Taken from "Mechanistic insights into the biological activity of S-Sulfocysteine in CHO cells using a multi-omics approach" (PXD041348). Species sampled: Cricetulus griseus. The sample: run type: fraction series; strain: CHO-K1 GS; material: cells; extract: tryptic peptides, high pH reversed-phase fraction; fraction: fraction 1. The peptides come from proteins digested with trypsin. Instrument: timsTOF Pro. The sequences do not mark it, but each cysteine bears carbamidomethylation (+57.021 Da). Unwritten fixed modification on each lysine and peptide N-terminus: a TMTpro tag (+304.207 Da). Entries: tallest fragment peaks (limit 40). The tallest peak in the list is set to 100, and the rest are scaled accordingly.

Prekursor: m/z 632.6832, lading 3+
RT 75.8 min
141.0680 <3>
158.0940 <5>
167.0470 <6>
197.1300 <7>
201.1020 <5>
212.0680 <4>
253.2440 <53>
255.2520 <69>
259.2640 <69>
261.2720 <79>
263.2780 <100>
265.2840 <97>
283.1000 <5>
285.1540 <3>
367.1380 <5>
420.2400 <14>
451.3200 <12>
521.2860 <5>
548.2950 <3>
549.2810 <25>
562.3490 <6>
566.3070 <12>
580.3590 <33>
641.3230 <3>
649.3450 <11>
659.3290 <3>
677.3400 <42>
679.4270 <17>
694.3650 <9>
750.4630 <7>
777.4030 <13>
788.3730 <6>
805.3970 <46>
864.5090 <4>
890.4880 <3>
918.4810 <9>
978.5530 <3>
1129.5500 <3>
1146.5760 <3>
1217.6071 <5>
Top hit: DEQQINNAVEK (prob. 99%)
Elemental formula: C68[13C]14H136N18[15N]4O28; Theoretical neutral mass: 1895.0246 Da; Precursor mass error: +1.7 ppm; Backbone bonds with an ion: 10 of 10; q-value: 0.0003; Observed mass: 1895.028 Da; Residues whose order the peaks leave open: none
Peak assignments:
- internal-NAV, 285.1540
- b1, 420.2400
- y1, 451.3200
- a2, 521.2860
- b2, 549.2810
- y2-H2O, 562.3490
- y2, 580.3590
- a3, 649.3450
- b3-H2O, 659.3290
- b3, 677.3400
- y3, 679.4270
- y4, 750.4630
- a4, 777.4030
- b4-NH3, 788.3730
- b4, 805.3970
- y5, 864.5090
- a5, 890.4880
- b5, 918.4810
- y6, 978.5530
- b7-NH3, 1129.5500
- b7, 1146.5760
- b8, 1217.6071